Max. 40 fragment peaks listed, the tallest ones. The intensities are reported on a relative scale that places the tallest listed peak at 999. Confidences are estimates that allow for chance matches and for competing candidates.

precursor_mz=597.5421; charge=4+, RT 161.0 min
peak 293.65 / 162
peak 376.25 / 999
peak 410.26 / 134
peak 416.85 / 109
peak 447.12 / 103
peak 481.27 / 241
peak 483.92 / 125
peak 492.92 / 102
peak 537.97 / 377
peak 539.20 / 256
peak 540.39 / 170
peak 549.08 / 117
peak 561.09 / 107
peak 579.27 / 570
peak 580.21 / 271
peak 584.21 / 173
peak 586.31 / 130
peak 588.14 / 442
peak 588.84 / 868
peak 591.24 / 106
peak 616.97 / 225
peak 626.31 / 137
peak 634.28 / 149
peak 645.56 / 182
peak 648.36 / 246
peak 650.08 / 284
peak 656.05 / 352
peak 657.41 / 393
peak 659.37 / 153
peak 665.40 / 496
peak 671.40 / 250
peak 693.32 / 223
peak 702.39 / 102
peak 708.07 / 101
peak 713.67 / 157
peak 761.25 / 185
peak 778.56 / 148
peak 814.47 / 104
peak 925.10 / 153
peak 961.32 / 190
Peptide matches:
- QAFDDAIAELDTLNEDSYK[TMT6plex] [confident]
Mods: a TMT 6/10/11-plex tag on K19; Calculated monoisotopic mass: 2386.1379 Da; Share of listed intensity explained: 39%; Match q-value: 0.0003; Protein's organism: Homo sapiens; Residues the ladder does not order: Q1-I7, D11-L13, N14-D16
Assignments: {"376.25": "y1", "626.31": "y3", "492.92": "y6^2+", "657.41": "y9^2+", "713.67": "y10^2+", "778.56": "y11^2+", "761.25": "b7", "961.32": "b9", "481.27": "b9^2+", "537.97": "b10^2+", "702.39": "b13^2+", "925.10": "b17^2+", "586.31": "b11-H2O^2+", "693.32": "b13-H2O^2+", "648.36": "b6 or y9-H2O^2+"}

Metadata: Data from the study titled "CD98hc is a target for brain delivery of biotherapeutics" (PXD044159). Taxonomy: Homo sapiens. Brain capillaries lysed in DDM buffer, sonicated, reduced/alkylated, TCA-precipitated, LysC/trypsin digested, TMT 10-plex labelled, pooled, high-pH reversed-phase fractionated into 8 fractions; LC-MS2/MS3 on Orbitrap Fusion. Digestion protease: trypsin. Instrument: Orbitrap Fusion (fragmentation by CID). Fragment m/z values are accurate only to about 0.5.